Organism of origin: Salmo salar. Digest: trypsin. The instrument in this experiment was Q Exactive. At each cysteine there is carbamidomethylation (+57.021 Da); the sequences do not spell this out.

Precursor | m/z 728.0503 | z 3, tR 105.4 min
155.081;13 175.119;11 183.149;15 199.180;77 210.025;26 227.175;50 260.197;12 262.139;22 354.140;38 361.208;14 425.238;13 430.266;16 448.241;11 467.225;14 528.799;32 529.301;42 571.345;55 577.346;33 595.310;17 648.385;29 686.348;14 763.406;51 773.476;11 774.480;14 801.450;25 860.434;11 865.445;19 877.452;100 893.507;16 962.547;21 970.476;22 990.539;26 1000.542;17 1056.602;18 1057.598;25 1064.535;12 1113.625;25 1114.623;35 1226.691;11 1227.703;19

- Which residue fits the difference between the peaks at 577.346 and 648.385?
  Subtraction gives 71.039, which matches the residue mass of alanine (A) (71.037).

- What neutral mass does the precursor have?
  A neutral mass of 2181.129 Da follows from (m/z − 1.00728) × 3.

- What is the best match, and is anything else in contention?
  * [-17.0265]-QVRPIADNLQAQFM[+15.9949]PLVDK (prob. 0.99)

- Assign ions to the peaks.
  262.139 = y2, 361.208 = y3, 425.238 = PLVD internal, 571.345 = y5, 577.346 = b5, 595.310 = b11 2+, 648.385 = b6, 763.406 = b7, 801.450 = y7-CH4SO, 860.434 = b8-NH3, 865.445 = y7, 877.452 = b8, 962.547 = a9, 990.539 = b9, 1000.542 = y9-CH4SO, 1064.535 = y9

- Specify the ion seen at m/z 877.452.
  The signal at m/z 877.452 is annotated b8: the first 8 residues (QVRPIADN), charge 1+.